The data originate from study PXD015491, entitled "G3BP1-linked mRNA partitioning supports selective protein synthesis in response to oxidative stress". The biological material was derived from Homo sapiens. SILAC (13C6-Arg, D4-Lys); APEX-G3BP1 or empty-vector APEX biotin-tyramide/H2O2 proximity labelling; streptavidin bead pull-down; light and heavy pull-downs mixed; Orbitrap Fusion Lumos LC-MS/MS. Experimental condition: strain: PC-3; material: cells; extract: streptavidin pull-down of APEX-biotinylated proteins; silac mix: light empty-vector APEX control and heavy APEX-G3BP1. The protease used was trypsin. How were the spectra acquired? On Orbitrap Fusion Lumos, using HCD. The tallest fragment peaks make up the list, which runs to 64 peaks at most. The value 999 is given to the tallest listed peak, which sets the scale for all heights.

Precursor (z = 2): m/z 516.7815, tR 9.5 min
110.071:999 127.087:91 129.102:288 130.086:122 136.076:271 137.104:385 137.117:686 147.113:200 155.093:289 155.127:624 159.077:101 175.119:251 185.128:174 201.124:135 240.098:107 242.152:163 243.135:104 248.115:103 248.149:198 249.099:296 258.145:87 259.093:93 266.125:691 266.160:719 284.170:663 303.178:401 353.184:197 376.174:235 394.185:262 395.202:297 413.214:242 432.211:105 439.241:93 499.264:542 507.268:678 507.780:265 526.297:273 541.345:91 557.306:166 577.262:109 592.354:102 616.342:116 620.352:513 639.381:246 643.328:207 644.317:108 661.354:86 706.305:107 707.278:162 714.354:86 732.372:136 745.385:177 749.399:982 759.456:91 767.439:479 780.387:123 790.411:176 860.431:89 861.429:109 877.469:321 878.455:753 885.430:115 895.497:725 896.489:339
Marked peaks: y1+ +K[Label:13C(6)15N(2)] = 155.13 | y2+ +E = 284.17 | y3+ +E = 413.21 | y4+ +L = 526.30 | y5+ +L = 639.38 | y6+ +Q = 767.44 | y7+ +Q = 895.50 | b2+ +HQ = 266.13 | b3+ +Q = 394.19 | b4+ +L = 507.27 | b5+ +L = 620.35 | b6+ +E = 749.40 | y1-H2O+ = 137.12 | y2-H2O+ = 266.16 | y3-H2O+ = 395.20 | b2-H2O+ = 248.12 | b2-NH3+ = 249.10 | b3-H2O+ = 376.17 | b6-NH3+ = 732.37 | b7-H2O+ = 860.43 | a5+ = 592.35 | p-H2O++ = 507.78 | internal-QL = 242.15 | internal-LE = 243.14 | internal-EE = 259.09 | Imm-H = 110.07
Likeliest peptide: HQQLLEEK[Label:13C(6)15N(2)]
Reliability: 99%
Modified residues: a heavy SILAC label on K8 | Molecular formula: C38[13C]6H73N11[15N]2O15 | Precursor error: -0.6 ppm | Matched intensity: 59% | Bond coverage: 7 of 7 | From protein: Myosin-10 (MYH10, P35580) | Protein positions: 882-889 | Protein's organism: Homo sapiens | Precursor neutral mass: 1031.548 Da